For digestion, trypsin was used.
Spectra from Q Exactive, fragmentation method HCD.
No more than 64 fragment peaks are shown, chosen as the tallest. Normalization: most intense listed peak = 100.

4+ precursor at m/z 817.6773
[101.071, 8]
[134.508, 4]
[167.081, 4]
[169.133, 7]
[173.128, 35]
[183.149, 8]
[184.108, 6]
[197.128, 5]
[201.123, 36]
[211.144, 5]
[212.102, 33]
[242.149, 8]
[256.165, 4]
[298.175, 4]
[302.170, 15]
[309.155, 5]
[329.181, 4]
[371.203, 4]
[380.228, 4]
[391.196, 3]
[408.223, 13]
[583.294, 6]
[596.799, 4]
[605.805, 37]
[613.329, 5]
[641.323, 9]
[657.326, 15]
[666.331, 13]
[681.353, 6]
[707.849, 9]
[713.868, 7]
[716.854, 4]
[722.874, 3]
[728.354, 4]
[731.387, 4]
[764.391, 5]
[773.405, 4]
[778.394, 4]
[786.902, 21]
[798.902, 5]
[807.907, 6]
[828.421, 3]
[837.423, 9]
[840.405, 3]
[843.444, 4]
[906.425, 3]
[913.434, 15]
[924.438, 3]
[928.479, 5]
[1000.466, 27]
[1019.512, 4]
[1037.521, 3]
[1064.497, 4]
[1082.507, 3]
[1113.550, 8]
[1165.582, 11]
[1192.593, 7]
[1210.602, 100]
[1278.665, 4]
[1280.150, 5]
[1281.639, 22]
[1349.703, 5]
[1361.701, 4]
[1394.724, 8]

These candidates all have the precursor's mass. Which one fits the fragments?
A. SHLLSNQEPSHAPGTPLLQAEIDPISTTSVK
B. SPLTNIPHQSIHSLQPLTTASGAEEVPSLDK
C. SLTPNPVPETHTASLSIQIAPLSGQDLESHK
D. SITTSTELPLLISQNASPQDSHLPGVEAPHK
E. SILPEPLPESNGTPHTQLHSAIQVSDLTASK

C; SLTPNPVPETHTASLSIQIAPLSGQDLESHK.

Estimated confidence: 99%
Peak labels: 101.071 immonium Q, 169.133 internal PV-28, 173.128 a2, 183.149 internal PL-28, 184.108 internal PN-28, 197.128 internal PV, 201.123 b2, 211.144 internal PL, 212.102 internal PN, 242.149 internal IQ, 298.175 internal PLS, 302.170 b3, 309.155 internal PNP, 329.181 internal SIQ, 371.203 y3, 408.223 internal PNPV, 596.799 y11-18^2+, 605.805 y11^2+, 613.329 y5, 641.323 y12^2+, 707.849 b14-18^2+, 716.854 b14^2+, 728.354 y6, 764.391 b15-18^2+, 807.907 b16-18^2+, 913.434 y8, 928.479 b18-18^2+, 1000.466 y9, 1113.550 y10, 1192.593 y11-18, 1210.602 y11, 1280.150 y24^2+, 1281.639 y12, 1394.724 y13